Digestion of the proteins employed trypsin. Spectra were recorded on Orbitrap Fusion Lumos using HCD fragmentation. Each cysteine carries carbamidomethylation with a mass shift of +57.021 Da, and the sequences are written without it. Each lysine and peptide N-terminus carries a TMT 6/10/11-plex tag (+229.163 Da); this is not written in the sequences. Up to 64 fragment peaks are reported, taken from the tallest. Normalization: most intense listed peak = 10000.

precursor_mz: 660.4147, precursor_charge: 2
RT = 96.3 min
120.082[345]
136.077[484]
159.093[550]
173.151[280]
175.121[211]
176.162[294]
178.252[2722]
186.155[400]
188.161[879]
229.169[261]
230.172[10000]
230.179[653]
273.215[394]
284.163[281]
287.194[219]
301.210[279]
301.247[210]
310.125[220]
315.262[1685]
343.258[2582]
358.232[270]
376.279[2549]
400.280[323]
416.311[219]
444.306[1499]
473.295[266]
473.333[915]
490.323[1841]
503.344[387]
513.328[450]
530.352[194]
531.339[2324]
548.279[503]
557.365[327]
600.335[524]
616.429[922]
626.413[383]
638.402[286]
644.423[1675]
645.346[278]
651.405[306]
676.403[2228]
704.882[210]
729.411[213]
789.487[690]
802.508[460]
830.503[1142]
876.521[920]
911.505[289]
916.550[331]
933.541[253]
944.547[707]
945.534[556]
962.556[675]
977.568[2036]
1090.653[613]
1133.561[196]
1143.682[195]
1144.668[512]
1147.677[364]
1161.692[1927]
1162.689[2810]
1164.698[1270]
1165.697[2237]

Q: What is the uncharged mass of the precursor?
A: The value is 1318.815 Da, the product of (m/z − 1.00728) and 2.

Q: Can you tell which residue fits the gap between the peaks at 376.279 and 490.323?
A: The two peaks differ by 114.044; this matches asparagine (N), residue mass 114.043.

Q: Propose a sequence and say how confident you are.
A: LTSLWNK
Chance of being right: 0.99

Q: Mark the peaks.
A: tag ion at 230.172; b1 at 343.258; y1 at 376.279; b3 at 531.339; y3 at 676.403; y6 at 977.568; y2 at 490.323; a1 at 315.262; b4 at 644.423; b2 at 444.306; b5 at 830.503; a4 at 616.429; y5 at 876.521; b6 at 944.547; y4 at 789.487; imm. W at 159.093; a5 at 802.508; b3-H2O at 513.328; a3 at 503.344; b4-H2O at 626.413; a6 at 916.550; parent-H2O++ at 651.405; y2-NH3 at 473.295; a2 at 416.311

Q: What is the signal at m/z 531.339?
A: m/z 531.339 is due to b3, that is, the first 3 residues (LTS), charge 1+.

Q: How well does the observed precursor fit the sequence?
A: The deviation from the calculated m/z of 660.4080 is +10.1 ppm.